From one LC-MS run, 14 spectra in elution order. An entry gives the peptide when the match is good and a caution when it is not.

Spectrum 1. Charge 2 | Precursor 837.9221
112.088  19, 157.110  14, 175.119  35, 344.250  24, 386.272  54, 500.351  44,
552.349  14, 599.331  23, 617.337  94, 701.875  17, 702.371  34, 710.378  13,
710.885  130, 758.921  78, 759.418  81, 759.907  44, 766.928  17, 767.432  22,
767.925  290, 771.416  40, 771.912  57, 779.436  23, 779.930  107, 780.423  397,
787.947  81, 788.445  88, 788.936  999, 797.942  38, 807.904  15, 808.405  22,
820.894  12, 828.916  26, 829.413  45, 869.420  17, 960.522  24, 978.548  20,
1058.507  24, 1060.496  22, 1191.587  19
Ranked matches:
#1 (tmt)-RPS(ph)RHDNSAIGR (fairly high)
Modified residues: a TMT 6/10/11-plex tag on the N-terminus and phosphorylation on S3
Mass error: -1.0 ppm
Annotation: {"y1": 175.119, "y6": 617.337, "y8": 869.420, "b1": 386.272, "b6": 1058.507, "y1-H2O": 157.110, "y6-H2O": 599.331, "b3-H3PO4": 552.349, "b11-H3PO4(2+)": 701.875, "prec-H3PO4(2+)": 788.936, "prec-H2O(2+)": 828.916, "prec-NH3(2+)": 829.413, "immonium R-NH3": 112.088}

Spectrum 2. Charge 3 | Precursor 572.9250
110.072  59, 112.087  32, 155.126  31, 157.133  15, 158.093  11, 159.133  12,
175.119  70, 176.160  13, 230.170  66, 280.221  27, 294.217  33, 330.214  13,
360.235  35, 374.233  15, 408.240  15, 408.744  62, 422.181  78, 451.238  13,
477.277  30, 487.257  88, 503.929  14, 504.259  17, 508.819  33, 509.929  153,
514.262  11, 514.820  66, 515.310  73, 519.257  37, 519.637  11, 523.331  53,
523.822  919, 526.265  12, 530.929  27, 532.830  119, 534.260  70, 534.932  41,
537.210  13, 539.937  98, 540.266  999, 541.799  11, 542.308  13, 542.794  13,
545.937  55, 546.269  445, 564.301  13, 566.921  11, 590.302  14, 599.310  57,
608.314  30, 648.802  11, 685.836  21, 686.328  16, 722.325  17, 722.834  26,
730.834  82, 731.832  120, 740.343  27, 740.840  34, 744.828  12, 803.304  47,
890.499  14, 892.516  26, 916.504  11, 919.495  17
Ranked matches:
#1 (tmt)-K(tmt)C(cam)S(ph)HEDC(cam)SR (high)
Modified residues: a TMT 6/10/11-plex tag on the N-terminus, a TMT 6/10/11-plex tag on K1, carbamidomethylation on C2, phosphorylation on S3 and carbamidomethylation on C7
Mass error: +0.3 ppm
Annotation: {"y1": 175.119, "y3": 422.181, "y4": 537.210, "y6": 803.304, "b1(2+)": 294.217, "b2(2+)": 374.233, "b4(2+)": 526.265, "y1-NH3": 158.093, "b3-H3PO4(2+)": 408.744, "b4-H3PO4(2+)": 477.277, "b5-H3PO4(2+)": 541.799, "b6-H3PO4(2+)": 599.310, "b8-H3PO4(2+)": 722.834, "prec-H3PO4(3+)": 540.266, "prec-H2O(3+)": 566.921, "immonium H": 110.072, "immonium R-NH3": 112.087, "whole tag": 230.170}

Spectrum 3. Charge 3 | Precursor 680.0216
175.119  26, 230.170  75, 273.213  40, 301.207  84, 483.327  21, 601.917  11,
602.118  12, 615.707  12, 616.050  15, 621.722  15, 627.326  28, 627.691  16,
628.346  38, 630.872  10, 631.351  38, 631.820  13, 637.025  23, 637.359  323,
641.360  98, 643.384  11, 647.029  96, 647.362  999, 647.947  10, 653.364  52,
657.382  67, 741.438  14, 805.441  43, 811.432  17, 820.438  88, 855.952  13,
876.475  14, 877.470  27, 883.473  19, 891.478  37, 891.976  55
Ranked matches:
#1 (tmt)-APQGTQGSK(tmt)PAQSS(ph)R (low)
#2 (tmt)-APQGTQGSK(tmt)PAQS(ph)SR (low)
The peaks do not settle the modification site.
Annotation for the first candidate: {"y1": 175.119, "b1": 301.207, "b9(2+)": 657.382, "y6-H3PO4": 627.326, "y14-H3PO4(2+)": 820.438, "a1": 273.213, "prec-H3PO4(3+)": 647.362, "whole tag": 230.170}

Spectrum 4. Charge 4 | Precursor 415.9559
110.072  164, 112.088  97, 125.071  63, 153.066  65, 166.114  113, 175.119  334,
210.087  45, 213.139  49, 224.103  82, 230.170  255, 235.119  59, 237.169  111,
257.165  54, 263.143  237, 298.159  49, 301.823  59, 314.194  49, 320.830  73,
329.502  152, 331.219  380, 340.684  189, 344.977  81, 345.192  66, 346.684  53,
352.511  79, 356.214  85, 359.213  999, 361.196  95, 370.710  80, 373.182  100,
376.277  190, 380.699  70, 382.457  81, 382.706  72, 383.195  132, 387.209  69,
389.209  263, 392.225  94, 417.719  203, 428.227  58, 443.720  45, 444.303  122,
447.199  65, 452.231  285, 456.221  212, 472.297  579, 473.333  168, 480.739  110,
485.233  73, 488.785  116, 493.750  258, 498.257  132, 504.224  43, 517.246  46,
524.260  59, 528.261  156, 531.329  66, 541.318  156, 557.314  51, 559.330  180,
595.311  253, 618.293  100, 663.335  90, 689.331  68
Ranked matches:
#1 (tmt)-ELSTS(ph)GPPHDRR (fairly high)
Modified residues: a TMT 6/10/11-plex tag on the N-terminus and phosphorylation on S5
Mass error: +0.7 ppm
Annotation: {"y1": 175.119, "y2": 331.219, "y2(2+)": 166.114, "y5(2+)": 340.684, "y6(2+)": 389.209, "y7(2+)": 417.719, "b1": 359.213, "b2": 472.297, "b3": 559.330, "y2-NH3": 314.194, "y5-NH3": 663.335, "y6-NH3(2+)": 380.699, "y8-H3PO4(2+)": 452.231, "b3-H2O": 541.318, "a2": 444.303, "a3": 531.329, "internal PH": 235.119, "internal PPHD": 447.199, "immonium H": 110.072, "immonium R-NH3": 112.088, "whole tag": 230.170}

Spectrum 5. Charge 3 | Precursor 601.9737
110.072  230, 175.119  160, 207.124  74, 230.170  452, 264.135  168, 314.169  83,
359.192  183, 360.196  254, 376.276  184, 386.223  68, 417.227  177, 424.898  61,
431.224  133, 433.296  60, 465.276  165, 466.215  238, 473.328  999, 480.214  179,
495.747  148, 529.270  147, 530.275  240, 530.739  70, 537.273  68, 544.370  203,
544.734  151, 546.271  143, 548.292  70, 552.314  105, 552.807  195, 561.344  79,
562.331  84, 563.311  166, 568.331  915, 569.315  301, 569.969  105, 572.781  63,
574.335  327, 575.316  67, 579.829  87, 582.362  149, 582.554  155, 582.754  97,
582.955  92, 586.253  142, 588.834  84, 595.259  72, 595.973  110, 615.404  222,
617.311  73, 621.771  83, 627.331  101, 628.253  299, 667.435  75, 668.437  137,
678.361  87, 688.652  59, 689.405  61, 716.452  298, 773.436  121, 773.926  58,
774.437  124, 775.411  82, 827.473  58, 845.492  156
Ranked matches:
#1 (tmt)-S(ph)SSGPPHETAAPK(tmt) (low)
#2 (tmt)-SS(ph)SGPPHETAAPK(tmt) (very low)
#3 (tmt)-SSS(ph)GPPHETAAPK(tmt) (very low)
The peaks do not settle the modification site.
Annotation for the first candidate: {"y1": 376.276, "y2": 473.328, "y3": 544.370, "y4": 615.404, "y5": 716.452, "y6": 845.492, "y9(2+)": 588.834, "b4": 628.253, "b7(2+)": 480.214, "b8(2+)": 544.734, "b9(2+)": 595.259, "y9-H2O(2+)": 579.829, "b2-H3PO4": 386.223, "b4-H3PO4": 530.275, "b5-H3PO4": 627.331, "b7-H3PO4(2+)": 431.224, "b8-H3PO4(2+)": 495.747, "b9-H3PO4(2+)": 546.271, "b9-H2O(2+)": 586.253, "b10-H2O(2+)": 621.771, "b11-H3PO4(2+)": 617.311, "prec-H3PO4(3+)": 569.315, "prec-H2O(3+)": 595.973, "immonium H": 110.072, "whole tag": 230.170}

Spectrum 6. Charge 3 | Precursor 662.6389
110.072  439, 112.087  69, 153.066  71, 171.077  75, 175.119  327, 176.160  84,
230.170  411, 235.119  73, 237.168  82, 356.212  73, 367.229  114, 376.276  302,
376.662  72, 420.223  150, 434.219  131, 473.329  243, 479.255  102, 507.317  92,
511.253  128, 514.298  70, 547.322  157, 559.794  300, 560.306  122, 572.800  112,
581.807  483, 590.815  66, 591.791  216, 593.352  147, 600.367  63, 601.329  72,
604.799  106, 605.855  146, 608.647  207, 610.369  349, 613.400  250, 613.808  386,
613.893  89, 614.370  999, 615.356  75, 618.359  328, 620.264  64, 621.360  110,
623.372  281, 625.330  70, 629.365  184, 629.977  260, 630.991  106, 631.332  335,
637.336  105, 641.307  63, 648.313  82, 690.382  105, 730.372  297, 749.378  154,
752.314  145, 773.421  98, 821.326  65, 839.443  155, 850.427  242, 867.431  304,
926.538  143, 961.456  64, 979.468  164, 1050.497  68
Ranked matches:
#1 (tmt)-HFSEHPSM(ox)S(ph)NMK(tmt) (medium)
#2 (tmt)-HFSEHPS(ph)M(ox)SNMK(tmt) (very low)
The peaks do not settle the modification site.
Annotation for the first candidate: {"y1": 376.276, "y2": 507.317, "y3": 621.360, "b1": 367.229, "b2": 514.298, "b3": 601.329, "b4": 730.372, "b5": 867.431, "b5(2+)": 434.219, "y4-H3PO4": 690.382, "y7-H3PO4(2+)": 511.253, "y8-NH3(2+)": 620.264, "prec-H3PO4(3+)": 629.977, "prec-CH4SO(3+)": 641.307, "immonium H": 110.072, "whole tag": 230.170}

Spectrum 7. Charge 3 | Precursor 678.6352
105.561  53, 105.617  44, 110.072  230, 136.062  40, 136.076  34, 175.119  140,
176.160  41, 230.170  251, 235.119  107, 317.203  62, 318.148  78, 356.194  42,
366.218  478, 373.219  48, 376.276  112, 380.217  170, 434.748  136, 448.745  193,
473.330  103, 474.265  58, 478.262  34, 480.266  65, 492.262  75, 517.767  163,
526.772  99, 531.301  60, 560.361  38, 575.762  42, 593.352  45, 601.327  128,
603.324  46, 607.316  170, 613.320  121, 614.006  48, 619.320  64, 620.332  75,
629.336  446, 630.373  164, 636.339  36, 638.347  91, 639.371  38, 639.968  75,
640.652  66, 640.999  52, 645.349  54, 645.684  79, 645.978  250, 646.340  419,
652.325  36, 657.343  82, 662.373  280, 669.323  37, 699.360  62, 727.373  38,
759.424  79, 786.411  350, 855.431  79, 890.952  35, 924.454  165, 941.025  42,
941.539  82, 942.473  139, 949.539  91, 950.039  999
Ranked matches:
#1 (tmt)-SYIS(ph)PHSS(ph)PSQTPTR (high)
Modified residues: a TMT 6/10/11-plex tag on the N-terminus, phosphorylation on S4 and phosphorylation on S8
Mass error: -1.1 ppm
Annotation: {"y1": 175.119, "y3": 373.219, "y4": 474.265, "y7": 786.411, "b1": 317.203, "b2": 480.266, "b3": 593.352, "y3-NH3": 356.194, "y8-H3PO4": 855.431, "y9-H3PO4": 942.473, "b4-H3PO4": 662.373, "b5-H3PO4": 759.424, "b6-H3PO4(2+)": 448.745, "b7-H3PO4(2+)": 492.262, "b8-H3PO4(2+)": 575.762, "prec-H3PO4(3+)": 645.978, "immonium H": 110.072, "immonium Y": 136.076, "whole tag": 230.170}

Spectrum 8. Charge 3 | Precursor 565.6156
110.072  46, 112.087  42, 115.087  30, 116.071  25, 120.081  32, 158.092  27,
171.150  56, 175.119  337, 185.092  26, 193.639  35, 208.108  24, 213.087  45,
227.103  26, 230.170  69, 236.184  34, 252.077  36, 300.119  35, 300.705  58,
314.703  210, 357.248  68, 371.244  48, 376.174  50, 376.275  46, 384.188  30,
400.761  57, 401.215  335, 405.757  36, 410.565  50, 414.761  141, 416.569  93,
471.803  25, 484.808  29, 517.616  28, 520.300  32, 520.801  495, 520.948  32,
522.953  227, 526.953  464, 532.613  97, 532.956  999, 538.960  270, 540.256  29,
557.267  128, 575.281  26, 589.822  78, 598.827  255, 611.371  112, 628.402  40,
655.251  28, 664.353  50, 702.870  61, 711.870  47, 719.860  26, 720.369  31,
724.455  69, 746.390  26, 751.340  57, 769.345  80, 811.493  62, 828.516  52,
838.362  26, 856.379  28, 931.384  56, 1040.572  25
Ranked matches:
#1 (tmt)-RLEISPDSS(ph)PER (fairly high)
#2 (tmt)-RLEISPDS(ph)SPER (very low)
The peaks do not settle the modification site.
Modified residues: a TMT 6/10/11-plex tag on the N-terminus and phosphorylation on S9
Mass error: +0.6 ppm
Annotation for the first candidate: {"y1": 175.119, "y3": 401.215, "y5": 655.251, "b1(2+)": 193.639, "b3": 628.402, "b3(2+)": 314.703, "b4(2+)": 371.244, "b5": 828.516, "b5(2+)": 414.761, "b7(2+)": 520.801, "y1-NH3": 158.092, "y3-NH3": 384.188, "y5-H3PO4": 557.267, "y7-H3PO4": 769.345, "y8-H3PO4": 856.379, "b3-NH3": 611.371, "b4-NH3": 724.455, "b5-NH3": 811.493, "b5-H2O(2+)": 405.757, "b9-H3PO4(2+)": 598.827, "b11-H3PO4(2+)": 711.870, "prec-H3PO4(3+)": 532.956, "internal SP": 185.092, "internal PD": 213.087, "internal PE": 227.103, "internal SPD": 300.119, "immonium R-NH3": 112.087, "whole tag": 230.170}

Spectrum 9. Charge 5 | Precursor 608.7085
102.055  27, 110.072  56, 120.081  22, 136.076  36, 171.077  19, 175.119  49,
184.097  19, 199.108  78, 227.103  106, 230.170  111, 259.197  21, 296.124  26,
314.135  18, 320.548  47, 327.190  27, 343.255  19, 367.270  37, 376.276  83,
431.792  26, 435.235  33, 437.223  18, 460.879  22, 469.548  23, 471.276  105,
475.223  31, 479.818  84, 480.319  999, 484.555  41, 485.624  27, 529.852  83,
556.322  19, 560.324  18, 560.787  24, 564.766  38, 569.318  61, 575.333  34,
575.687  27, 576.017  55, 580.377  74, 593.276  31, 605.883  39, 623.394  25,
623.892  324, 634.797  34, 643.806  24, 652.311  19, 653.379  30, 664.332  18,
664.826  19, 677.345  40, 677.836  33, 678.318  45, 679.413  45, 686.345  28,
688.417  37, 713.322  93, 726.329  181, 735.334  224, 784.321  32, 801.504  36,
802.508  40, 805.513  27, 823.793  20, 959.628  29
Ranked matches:
#1 (tmt)-ATS(ph)PPHLDGTS(ph)NPESTVPEK(tmt)K(tmt) (low)
#2 (tmt)-ATS(ph)PPHLDGT(ph)SNPESTVPEK(tmt)K(tmt) (low)
The peaks do not settle the modification site.
Annotation for the first candidate: {"y1": 376.276, "y2(2+)": 367.270, "y3(2+)": 431.792, "y4": 959.628, "y4(2+)": 480.319, "y4(3+)": 320.548, "y5(2+)": 529.852, "y6(2+)": 580.377, "y7(2+)": 623.892, "y8(2+)": 688.417, "b8(2+)": 564.766, "b9(2+)": 593.276, "b10(2+)": 643.806, "b12(2+)": 784.321, "y8-H2O(2+)": 679.413, "b3-H3PO4": 471.276, "b10-H2O(2+)": 634.797, "b11-H3PO4(2+)": 678.318, "b12-H3PO4(2+)": 735.334, "internal PE-CO": 199.108, "internal PE": 227.103, "internal PES-H2O": 296.124, "internal PES": 314.135, "immonium E": 102.055, "immonium H": 110.072, "whole tag": 230.170}

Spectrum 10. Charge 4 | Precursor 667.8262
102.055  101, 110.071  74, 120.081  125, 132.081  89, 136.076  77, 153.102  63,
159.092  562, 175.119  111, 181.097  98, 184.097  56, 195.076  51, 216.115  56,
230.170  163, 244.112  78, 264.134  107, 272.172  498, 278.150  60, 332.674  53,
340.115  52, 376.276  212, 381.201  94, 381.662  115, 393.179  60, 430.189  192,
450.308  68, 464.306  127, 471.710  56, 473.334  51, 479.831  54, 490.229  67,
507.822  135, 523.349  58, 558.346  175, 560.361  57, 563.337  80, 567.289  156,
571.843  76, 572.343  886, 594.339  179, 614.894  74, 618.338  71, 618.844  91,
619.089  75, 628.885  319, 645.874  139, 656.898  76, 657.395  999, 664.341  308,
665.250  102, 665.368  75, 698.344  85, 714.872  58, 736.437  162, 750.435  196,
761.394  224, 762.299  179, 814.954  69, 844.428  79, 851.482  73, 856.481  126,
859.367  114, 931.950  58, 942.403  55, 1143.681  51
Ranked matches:
#1 (tmt)-K(tmt)GSPVSEIGWET(ph)PPPES(ph)PR (high)
Modified residues: a TMT 6/10/11-plex tag on the N-terminus, a TMT 6/10/11-plex tag on K1, phosphorylation on T12 and phosphorylation on S17
Mass error: +0.2 ppm
Annotation: {"y1": 175.119, "y2": 272.172, "y6(2+)": 381.662, "y7": 859.367, "y7(2+)": 430.189, "b5(2+)": 464.306, "b6(2+)": 507.822, "b7": 1143.681, "b7(2+)": 572.343, "b8(2+)": 628.885, "b9(2+)": 657.395, "b10(2+)": 750.435, "b11(2+)": 814.954, "y5-H3PO4": 567.289, "y6-H3PO4": 664.341, "y6-H3PO4(2+)": 332.674, "y7-H3PO4": 761.394, "y7-H3PO4(2+)": 381.201, "y8-H3PO4": 942.403, "y8-H3PO4(2+)": 471.710, "b7-H2O(2+)": 563.337, "b12-H3PO4(2+)": 856.481, "immonium E": 102.055, "immonium W": 159.092, "whole tag": 230.170}

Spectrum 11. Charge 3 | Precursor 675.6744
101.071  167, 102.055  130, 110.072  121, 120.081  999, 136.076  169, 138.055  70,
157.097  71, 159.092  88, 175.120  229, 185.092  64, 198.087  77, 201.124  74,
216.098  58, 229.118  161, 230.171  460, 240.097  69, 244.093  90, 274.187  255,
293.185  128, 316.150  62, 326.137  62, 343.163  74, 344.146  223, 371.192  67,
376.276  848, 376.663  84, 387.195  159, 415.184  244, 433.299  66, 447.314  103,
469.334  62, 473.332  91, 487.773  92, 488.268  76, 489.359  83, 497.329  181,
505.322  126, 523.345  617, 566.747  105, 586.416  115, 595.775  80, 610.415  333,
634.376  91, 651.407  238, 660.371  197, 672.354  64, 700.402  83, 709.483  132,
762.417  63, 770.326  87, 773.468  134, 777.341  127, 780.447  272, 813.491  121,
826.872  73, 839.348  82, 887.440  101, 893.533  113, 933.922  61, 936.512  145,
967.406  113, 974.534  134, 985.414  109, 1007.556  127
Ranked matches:
#1 (tmt)-GGS(ph)TTGSQFLEQFK(tmt) (low)
#2 (tmt)-GGST(ph)TGSQFLEQFK(tmt) (very low)
#3 (tmt)-GGSTT(ph)GSQFLEQFK(tmt) (very low)
The peaks do not settle the modification site.
Annotation for the first candidate: {"y1": 376.276, "y2": 523.345, "y3": 651.407, "y4": 780.447, "y5": 893.533, "b6": 770.326, "b8": 985.414, "y3-NH3": 634.376, "b6-H3PO4": 672.354, "b7-H2O": 839.348, "b8-H3PO4": 887.440, "b8-H2O": 967.406, "internal LEQ": 371.192, "immonium Q": 101.071, "immonium E": 102.055, "immonium F": 120.081, "whole tag": 230.171}

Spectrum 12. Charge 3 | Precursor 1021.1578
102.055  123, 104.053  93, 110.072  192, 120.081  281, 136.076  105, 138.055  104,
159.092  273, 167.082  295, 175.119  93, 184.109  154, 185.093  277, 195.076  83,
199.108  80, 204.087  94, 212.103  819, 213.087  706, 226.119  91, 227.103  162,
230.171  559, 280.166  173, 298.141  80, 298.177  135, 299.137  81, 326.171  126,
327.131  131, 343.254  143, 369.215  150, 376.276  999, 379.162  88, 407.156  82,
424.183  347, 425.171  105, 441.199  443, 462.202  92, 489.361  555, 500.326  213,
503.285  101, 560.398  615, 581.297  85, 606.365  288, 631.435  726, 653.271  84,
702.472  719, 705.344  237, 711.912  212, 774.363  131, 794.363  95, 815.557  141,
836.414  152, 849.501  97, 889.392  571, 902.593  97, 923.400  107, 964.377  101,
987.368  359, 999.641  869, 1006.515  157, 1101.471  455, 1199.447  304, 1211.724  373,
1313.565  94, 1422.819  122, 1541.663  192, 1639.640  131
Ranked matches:
#1 (tmt)-LC(cam)SDS(ph)DPDPDLDPNPDPSLAAALK(tmt) (fairly high)
Modified residues: a TMT 6/10/11-plex tag on the N-terminus, carbamidomethylation on C2, phosphorylation on S5 and a TMT 6/10/11-plex tag on K24
Mass error: +3.6 ppm
Annotation: {"y1": 376.276, "y2": 489.361, "y3": 560.398, "y4": 631.435, "y5": 702.472, "y6": 815.557, "y7": 902.593, "y8": 999.641, "y8(2+)": 500.326, "y10": 1211.724, "y10(2+)": 606.365, "y12": 1422.819, "y12(2+)": 711.912, "b1": 343.254, "b2": 503.285, "b4": 705.344, "b6": 987.368, "b8": 1199.447, "b12": 1639.640, "b5-H3PO4": 774.363, "b6-H3PO4": 889.392, "b8-H3PO4": 1101.471, "b10-H3PO4": 1313.565, "b12-H3PO4": 1541.663, "internal PS-H2O": 167.082, "internal PN-CO": 184.109, "internal PS": 185.093, "internal PN": 212.103, "internal DP": 213.087, "internal PSL-H2O": 280.166, "internal PSL": 298.177, "internal PDL": 326.171, "internal DPN": 327.131, "internal PSLA": 369.215, "internal DPNP": 424.183, "internal DPDL": 441.199, "internal PDPSLA": 581.297, "whole tag": 230.171}

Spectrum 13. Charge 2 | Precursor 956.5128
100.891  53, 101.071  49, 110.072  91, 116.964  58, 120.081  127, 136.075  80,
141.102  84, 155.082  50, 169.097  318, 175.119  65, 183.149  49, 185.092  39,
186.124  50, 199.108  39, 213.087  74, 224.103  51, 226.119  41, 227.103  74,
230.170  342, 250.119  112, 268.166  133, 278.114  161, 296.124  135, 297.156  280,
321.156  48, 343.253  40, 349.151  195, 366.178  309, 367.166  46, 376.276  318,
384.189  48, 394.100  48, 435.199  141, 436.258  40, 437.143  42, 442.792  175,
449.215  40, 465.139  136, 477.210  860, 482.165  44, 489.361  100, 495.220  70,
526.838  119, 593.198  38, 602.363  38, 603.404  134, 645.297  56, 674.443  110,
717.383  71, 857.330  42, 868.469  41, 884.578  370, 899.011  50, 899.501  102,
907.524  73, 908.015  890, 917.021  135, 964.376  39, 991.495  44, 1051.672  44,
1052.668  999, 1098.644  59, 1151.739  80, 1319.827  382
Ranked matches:
#1 (ac)-SS(ph)PAQPAVPAPLANLK(tmt) (fairly high)
#2 (ac)-S(ph)SPAQPAVPAPLANLK(tmt) (very low)
The peaks do not settle the modification site.
Modified residues: acetylation on the N-terminus, phosphorylation on S2 and a TMT 6/10/11-plex tag on K16
Mass error: +2.1 ppm
Annotation for the first candidate: {"y1": 376.276, "y2": 489.361, "y3": 603.404, "y4": 674.443, "y6": 884.578, "y8": 1052.668, "y8(2+)": 526.838, "y9": 1151.739, "y11": 1319.827, "b3": 394.100, "b4": 465.139, "b5": 593.198, "b3-H3PO4": 296.124, "b4-H3PO4": 367.166, "b5-H3PO4": 495.220, "a4": 437.143, "prec-H3PO4(2+)": 907.524, "internal PAV": 268.166, "internal PAQ": 297.156, "internal PAVPA": 436.258, "immonium Q": 101.071, "whole tag": 230.170}

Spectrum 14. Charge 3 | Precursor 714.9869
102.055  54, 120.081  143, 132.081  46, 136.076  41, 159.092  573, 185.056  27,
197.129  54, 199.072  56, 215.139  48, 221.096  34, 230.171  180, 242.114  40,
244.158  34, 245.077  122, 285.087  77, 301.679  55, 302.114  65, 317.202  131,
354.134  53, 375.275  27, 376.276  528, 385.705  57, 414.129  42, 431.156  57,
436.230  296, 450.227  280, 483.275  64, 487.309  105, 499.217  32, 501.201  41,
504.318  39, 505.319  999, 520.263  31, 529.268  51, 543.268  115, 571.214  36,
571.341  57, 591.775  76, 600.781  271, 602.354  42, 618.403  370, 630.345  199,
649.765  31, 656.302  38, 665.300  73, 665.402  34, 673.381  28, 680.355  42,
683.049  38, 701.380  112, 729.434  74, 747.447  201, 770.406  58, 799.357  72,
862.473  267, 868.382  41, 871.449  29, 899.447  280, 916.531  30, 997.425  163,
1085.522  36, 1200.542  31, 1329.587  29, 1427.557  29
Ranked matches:
#1 (tmt)-SPS(ph)FAS(ph)EWDEIEK(tmt) (high)
Modified residues: a TMT 6/10/11-plex tag on the N-terminus, phosphorylation on S3, phosphorylation on S6 and a TMT 6/10/11-plex tag on K13
Mass error: +1.1 ppm
Annotation: {"y1": 376.276, "y2": 505.319, "y3": 618.403, "y4": 747.447, "y5": 862.473, "b1": 317.202, "b5": 799.357, "y2-H2O": 487.309, "y2-H2O(2+)": 244.158, "y4-H2O": 729.434, "b3-H3PO4": 483.275, "b4-H3PO4": 630.345, "b5-H3PO4": 701.380, "b6-H3PO4": 868.382, "b7-H3PO4": 997.425, "internal DE": 245.077, "internal WD": 302.114, "internal EWD": 431.156, "immonium E": 102.055, "immonium F": 120.081, "immonium W": 159.092, "whole tag": 230.171}

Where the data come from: In terms of species, the sample is from Mus musculus. The study maps protein phosphorylation in mouse liver at day 5 after partial hepatectomy, the termination phase of liver regeneration. It compares this with control liver. Samples were TMT-labelled and pooled, fractionated by high-pH reverse-phase chromatography, and phosphopeptides were enriched before LC-MS/MS. Liver lysed in 8 M urea, reduced, alkylated and trypsin-digested. Peptides TMT-labelled and pooled, fractionated by high-pH reverse-phase HPLC into 12 fractions, IMAC phosphopeptide enrichment, then LC-MS/MS on a Q Exactive Plus. The proteins had been digested by trypsin. These are HCD spectra acquired on Q Exactive Plus.